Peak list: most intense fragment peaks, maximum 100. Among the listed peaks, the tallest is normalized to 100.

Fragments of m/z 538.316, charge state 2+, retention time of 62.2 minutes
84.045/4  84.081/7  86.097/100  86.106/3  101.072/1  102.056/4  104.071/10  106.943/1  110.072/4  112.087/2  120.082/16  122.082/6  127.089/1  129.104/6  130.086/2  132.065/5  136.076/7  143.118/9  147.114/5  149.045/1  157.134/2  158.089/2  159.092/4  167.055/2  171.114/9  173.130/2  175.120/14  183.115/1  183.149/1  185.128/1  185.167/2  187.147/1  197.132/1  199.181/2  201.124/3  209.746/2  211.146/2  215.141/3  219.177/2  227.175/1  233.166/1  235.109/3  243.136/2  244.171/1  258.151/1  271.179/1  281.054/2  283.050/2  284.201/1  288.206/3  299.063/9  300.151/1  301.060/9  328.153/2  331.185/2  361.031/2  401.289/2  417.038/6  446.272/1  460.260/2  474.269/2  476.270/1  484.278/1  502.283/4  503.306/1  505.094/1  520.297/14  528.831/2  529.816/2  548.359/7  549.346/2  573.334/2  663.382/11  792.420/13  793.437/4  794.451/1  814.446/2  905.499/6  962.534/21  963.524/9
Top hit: IGLEN(deam)FLLR, near certain
Molecular formula: C50H82N12O14; Theoretical neutral mass: 1074.6073 Da; Matched intensity: 56%; Backbone bonds with an ion: 8 of 8; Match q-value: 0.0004; Protein match: Sorting nexin-4 (SNX4, O95219); Order not shown by the fragments: none
Fragment annotation: E-H2O immonium at 84.045; L/I immonium at 86.097; E immonium at 102.056; R-NH3 immonium at 112.087; F immonium at 120.082; a2 at 143.118; y1-NH3 at 158.089; b2 at 171.114; y1 at 175.120; internal LL-CO at 199.181; internal LE-CO at 215.141; internal LL at 227.175; internal LE at 243.136; y2-NH3 at 271.179; b3 at 284.201; y2 at 288.206; y3 at 401.289; y4 at 548.359; y5 at 663.382; y6 at 792.420; y7 at 905.499; y8 at 962.534

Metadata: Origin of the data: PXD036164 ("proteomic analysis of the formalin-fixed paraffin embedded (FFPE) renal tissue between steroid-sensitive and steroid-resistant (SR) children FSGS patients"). Species: Homo sapiens. Sample details: material: kidney biopsy, formalin-fixed paraffin-embedded; clinical group: focal segmental glomerulosclerosis (children). Proteolysis: trypsin. Precursors were fragmented using HCD; instrument: Q Exactive HF.